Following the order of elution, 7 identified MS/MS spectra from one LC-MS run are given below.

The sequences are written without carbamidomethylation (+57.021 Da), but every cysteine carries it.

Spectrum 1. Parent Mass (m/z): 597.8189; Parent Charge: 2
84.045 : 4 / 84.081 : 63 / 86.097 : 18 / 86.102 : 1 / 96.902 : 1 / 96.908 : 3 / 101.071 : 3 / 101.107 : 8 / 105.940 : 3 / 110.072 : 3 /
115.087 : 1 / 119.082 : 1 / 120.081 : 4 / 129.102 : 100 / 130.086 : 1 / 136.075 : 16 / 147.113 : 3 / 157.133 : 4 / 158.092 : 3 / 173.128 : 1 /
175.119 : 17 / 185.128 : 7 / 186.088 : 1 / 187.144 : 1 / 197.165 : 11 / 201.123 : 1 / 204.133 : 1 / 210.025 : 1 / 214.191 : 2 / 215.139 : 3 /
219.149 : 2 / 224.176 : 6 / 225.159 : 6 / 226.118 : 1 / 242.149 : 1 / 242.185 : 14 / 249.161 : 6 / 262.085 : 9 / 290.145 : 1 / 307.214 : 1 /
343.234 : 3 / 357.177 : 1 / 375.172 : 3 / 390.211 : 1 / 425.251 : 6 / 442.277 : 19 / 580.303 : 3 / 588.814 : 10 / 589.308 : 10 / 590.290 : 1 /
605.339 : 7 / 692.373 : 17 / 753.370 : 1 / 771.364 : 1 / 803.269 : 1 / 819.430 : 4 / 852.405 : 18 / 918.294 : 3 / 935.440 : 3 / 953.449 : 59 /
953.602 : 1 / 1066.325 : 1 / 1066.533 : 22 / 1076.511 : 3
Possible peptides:
  KLTCSYPGIR, probability 99%
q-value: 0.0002
Neutral mass: 1193.623 Da
Fragment annotation: 84.081 imm(K-NH3); 86.097 imm(L/I); 101.107 a1; 136.075 imm(Y); 158.092 y1-NH3; 175.119 y1; 187.144 int LT-CO; 214.191 a2; 215.139 int LT; 224.176 b2-H2O; 225.159 b2-NH3; 242.185 b2; 262.085 int TC; 343.234 b3; 375.172 int LTC; 425.251 y4-NH3; 442.277 y4; 588.814 prec-H2O^2; 589.308 prec-NH3^2; 605.339 y5; 692.373 y6; 852.405 y7; 935.440 y8-H2O; 953.449 y8; 1066.533 y9

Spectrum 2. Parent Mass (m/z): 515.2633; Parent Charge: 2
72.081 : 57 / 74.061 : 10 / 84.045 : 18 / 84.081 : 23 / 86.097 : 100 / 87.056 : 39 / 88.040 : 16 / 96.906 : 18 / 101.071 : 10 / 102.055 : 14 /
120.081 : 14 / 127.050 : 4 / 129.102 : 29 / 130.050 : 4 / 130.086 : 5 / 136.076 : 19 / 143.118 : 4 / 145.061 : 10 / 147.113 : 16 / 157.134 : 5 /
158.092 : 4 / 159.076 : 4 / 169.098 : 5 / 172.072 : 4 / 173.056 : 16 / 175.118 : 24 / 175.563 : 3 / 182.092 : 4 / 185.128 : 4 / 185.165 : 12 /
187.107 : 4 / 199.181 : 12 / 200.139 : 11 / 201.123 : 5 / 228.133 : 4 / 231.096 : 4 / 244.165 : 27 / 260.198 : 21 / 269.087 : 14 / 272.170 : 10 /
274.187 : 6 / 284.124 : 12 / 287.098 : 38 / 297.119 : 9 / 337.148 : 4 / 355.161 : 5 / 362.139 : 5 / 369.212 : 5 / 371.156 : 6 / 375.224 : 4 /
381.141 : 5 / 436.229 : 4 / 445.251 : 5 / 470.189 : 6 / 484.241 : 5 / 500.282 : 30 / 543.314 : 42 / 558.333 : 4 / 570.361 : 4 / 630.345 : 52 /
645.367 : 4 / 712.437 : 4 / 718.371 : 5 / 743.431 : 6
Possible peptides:
  DGNISPADIK, probability 99%
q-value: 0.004
Neutral mass: 1028.512 Da
Fragment annotation: 84.081 imm(K-NH3); 86.097 imm(L/I); 87.056 imm(N); 88.040 a1; 129.102 y1-H2O; 130.086 y1-NH3; 145.061 a2; 147.113 y1; 173.056 b2; 260.198 y2; 269.087 b3-H2O; 284.124 int PAD; 287.098 b3; 369.212 int ISPA; 371.156 int SPAD; 375.224 y3; 470.189 b5-NH3; 543.314 y5; 630.345 y6; 743.431 y7

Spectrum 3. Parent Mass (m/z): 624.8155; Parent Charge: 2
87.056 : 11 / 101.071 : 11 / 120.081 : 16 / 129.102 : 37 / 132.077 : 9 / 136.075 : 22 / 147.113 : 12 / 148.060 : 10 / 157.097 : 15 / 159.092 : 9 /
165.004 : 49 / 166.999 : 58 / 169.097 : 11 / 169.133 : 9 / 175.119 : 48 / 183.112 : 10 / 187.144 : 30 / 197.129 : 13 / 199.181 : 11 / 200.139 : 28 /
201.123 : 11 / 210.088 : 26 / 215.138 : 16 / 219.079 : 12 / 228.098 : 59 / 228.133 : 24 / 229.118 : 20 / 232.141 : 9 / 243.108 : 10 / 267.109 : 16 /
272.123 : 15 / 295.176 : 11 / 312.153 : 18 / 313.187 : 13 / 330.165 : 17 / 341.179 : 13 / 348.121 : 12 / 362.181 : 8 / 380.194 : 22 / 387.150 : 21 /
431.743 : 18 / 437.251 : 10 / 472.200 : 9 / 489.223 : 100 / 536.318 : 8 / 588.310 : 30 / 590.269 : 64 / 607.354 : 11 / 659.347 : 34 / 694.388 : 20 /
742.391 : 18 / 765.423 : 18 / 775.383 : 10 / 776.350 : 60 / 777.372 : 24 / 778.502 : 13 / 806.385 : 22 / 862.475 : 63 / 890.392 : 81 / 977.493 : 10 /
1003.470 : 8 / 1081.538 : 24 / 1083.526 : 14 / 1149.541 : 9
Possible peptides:
  VGDDPASAVYVR, probability 99%
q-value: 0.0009
Neutral mass: 1247.616 Da
Fragment annotation: 129.102 a2; 136.075 imm(Y); 157.097 b2; 175.119 y1; 272.123 b3; 387.150 b4; 431.743 y8^2; 437.251 y3; 536.318 y4; 607.354 y5; 694.388 y6; 765.423 y7; 862.475 y8; 1149.541 y11

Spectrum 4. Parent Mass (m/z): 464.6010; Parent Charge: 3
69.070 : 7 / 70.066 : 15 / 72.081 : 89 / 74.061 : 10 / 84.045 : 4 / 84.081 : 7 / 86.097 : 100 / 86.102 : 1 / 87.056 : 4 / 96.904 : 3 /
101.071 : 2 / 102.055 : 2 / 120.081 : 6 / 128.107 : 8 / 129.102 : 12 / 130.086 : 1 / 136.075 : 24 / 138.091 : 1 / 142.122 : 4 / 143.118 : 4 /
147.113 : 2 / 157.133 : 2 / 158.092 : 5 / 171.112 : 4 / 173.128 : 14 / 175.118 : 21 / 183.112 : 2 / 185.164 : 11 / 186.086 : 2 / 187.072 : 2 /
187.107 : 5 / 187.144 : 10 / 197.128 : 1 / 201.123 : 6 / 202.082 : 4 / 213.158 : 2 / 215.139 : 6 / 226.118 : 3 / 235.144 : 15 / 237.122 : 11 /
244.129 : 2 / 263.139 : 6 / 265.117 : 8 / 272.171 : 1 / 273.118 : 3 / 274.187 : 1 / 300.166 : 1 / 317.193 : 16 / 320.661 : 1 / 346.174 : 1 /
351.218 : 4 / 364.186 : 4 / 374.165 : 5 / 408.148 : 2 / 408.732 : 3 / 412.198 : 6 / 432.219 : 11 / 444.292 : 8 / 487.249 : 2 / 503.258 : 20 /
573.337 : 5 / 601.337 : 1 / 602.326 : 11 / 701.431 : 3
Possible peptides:
  VTYVIDKEGIVR, probability 99%
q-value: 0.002
Neutral mass: 1390.781 Da
Fragment annotation: 72.081 imm(V); 74.061 imm(T); 84.045 imm(E-H2O); 84.081 imm(K-NH3); 86.097 imm(L/I); 102.055 imm(E); 136.075 imm(Y); 143.118 int GI-CO; 158.092 y1-NH3; 171.112 int GI; 173.128 a2; 175.118 y1; 183.112 b2-H2O; 185.164 int VI-CO; 187.072 int EG; 201.123 b2; 213.158 int VI; 235.144 int YV-CO; 237.122 int TY-CO; 244.129 int DK; 263.139 int YV; 265.117 int TY; 274.187 y2; 346.174 b3-H2O; 351.218 y6^2; 364.186 b3; 408.732 y7^2; 444.292 y4; 573.337 y5; 701.431 y6

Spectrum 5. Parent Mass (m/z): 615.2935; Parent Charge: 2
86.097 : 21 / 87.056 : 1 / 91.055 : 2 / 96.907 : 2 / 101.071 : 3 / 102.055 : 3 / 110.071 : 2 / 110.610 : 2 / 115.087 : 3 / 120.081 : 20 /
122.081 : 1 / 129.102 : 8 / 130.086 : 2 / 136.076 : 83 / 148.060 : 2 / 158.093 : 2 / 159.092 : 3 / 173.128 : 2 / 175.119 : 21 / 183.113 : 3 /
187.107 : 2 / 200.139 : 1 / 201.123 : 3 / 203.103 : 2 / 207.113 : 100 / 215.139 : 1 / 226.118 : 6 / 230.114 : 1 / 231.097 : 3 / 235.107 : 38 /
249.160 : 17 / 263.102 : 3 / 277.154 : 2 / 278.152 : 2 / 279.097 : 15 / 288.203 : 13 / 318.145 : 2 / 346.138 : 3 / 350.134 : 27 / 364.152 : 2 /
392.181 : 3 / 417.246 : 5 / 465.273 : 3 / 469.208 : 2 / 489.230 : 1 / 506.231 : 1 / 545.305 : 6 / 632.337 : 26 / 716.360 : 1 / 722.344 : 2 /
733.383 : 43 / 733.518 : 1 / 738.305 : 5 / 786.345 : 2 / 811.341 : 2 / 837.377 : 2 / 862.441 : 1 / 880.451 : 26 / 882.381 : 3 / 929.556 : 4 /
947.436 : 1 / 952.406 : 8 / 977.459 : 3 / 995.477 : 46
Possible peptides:
  AYDFTSQEIR, probability 99%
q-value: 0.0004
Neutral mass: 1228.572 Da
Fragment annotation: 86.097 imm(L/I); 101.071 imm(Q); 102.055 imm(E); 120.081 imm(F); 136.076 imm(Y); 158.093 y1-NH3; 175.119 y1; 207.113 a2; 235.107 b2; 263.102 int DF; 279.097 int YD; 288.203 y2; 346.138 int DFT-H2O; 350.134 b3; 364.152 int DFT; 417.246 y3; 545.305 y4; 632.337 y5; 716.360 y6-NH3; 733.383 y6; 862.441 y7-H2O; 880.451 y7; 977.459 y8-H2O; 995.477 y8

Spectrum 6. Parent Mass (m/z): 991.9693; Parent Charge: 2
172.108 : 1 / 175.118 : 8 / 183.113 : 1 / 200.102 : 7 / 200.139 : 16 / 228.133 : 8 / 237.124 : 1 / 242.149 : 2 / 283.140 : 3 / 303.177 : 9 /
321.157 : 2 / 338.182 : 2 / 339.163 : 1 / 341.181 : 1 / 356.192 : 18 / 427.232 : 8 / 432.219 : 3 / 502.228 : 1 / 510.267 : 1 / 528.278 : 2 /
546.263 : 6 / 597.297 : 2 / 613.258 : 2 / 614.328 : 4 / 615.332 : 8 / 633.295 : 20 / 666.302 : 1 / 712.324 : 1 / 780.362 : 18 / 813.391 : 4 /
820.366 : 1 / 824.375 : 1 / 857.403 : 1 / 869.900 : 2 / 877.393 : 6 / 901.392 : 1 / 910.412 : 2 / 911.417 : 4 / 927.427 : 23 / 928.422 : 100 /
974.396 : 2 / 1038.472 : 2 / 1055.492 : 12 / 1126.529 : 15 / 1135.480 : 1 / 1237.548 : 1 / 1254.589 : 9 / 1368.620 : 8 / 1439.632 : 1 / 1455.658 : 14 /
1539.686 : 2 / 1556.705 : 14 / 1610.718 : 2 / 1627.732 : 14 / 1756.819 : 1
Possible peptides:
  NLQATSNQAQFFSNEQR, probability 99%
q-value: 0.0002
Neutral mass: 1981.924 Da
Fragment annotation: 172.108 int QA-CO; 175.118 y1; 200.102 int QA; 200.139 a2; 228.133 b2; 242.149 int LQ; 303.177 y2; 338.182 b3-H2O; 339.163 b3-NH3; 356.192 b3; 427.232 b4; 432.219 y3; 510.267 b5-H2O; 528.278 b5; 546.263 y4; 597.297 b6-H2O; 633.295 y5; 712.324 b7-NH3; 780.362 y6; 857.403 b8; 869.900 y15-NH3^2; 910.412 y7-NH3; 911.417 b9-NH3; 927.427 y7; 1038.472 y8-NH3; 1055.492 y8; 1126.529 y9; 1237.548 y10-NH3; 1254.589 y10; 1368.620 y11; 1455.658 y12; 1539.686 y13-NH3; 1556.705 y13; 1610.718 y14-NH3; 1627.732 y14

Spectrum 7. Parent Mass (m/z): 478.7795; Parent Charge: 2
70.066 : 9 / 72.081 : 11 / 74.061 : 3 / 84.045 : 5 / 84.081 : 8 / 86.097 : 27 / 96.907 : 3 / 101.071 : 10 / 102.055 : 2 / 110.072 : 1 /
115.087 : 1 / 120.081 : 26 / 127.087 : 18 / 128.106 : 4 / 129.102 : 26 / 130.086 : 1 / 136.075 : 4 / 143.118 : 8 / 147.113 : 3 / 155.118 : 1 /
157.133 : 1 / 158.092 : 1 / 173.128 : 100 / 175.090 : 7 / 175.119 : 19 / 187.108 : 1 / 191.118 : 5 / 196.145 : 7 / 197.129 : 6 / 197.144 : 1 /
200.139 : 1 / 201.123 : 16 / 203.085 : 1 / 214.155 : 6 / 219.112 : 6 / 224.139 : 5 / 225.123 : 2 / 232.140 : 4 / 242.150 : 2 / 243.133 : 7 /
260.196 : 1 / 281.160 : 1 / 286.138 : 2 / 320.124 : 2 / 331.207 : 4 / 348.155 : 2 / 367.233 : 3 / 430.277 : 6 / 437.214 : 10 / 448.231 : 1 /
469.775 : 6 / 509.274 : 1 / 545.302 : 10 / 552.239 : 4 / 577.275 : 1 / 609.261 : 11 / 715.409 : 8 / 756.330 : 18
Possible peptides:
  QLGIDVVGR, probability 99%
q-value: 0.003
Neutral mass: 955.544 Da
Fragment annotation: 72.081 imm(V); 84.045 imm(Q-NH3); 86.097 imm(L/I); 101.071 a1; 158.092 y1-NH3; 175.119 y1; 214.155 a2; 224.139 b2-H2O; 225.123 b2-NH3; 232.140 y2; 242.150 b2; 281.160 b3-H2O; 286.138 int GID; 331.207 y3; 430.277 y4; 469.775 prec-H2O^2; 509.274 b5-H2O; 545.302 y5; 715.409 y7

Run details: The material is from Phormidium sp. OSCR. Cell pellets lysed in SDT buffer with bead beating and heating; FASP tryptic digestion; nanoLC on 50 cm PepMap C18 column, 260 min gradient, Q Exactive Plus Orbitrap; 13C/12C of peptides by Calis-p. Sample details: material: cell pellet; treatment: 13C-bicarbonate (2% 13C); setting: stirred photobioreactor, 16:8 h light:dark. The sample was digested using trypsin. The method of fragmentation was HCD.